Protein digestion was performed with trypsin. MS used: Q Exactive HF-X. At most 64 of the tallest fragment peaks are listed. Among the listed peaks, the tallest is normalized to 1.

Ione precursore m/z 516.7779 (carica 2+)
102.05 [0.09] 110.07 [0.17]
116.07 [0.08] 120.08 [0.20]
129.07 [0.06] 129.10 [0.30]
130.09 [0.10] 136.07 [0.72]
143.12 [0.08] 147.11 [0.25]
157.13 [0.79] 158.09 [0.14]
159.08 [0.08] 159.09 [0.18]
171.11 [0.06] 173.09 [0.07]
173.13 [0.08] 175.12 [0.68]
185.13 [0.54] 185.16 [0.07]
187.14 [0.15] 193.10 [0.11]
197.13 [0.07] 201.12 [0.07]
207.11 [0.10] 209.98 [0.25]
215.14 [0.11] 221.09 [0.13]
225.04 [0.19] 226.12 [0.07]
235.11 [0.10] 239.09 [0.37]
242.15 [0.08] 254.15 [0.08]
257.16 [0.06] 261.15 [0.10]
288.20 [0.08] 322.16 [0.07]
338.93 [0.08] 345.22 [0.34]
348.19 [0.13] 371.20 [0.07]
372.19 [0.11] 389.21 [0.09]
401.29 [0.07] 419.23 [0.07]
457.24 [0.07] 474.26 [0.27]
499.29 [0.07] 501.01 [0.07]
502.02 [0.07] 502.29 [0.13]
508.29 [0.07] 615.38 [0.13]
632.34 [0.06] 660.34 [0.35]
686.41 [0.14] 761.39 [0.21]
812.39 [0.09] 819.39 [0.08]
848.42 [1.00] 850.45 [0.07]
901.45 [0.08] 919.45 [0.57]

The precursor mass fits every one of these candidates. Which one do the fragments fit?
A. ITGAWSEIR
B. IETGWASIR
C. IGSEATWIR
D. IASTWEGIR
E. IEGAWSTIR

Answer: D
Matched fragment ions of the b and y series: 5 for A, 4 for B, 4 for C, 9 for D and 4 for E.

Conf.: 0.85
Other contenders: LASTWEGIR (confidence 0.15)
Fragment annotation, taking the likeliest candidate:
102.05: Imm-E
143.12: GI-CO internal
157.13: a2
158.09: y1-NH3
159.08: AS internal
159.09: Imm-W
171.11: GI internal
175.12: y1
185.13: b2
254.15: b3-H2O
288.20: y2
322.16: y5-NH3++
345.22: y3
372.19: y6-H2O++
457.24: y4-NH3
474.26: y4
660.34: y5
761.39: y6
848.42: y7
901.45: y8-H2O
919.45: y8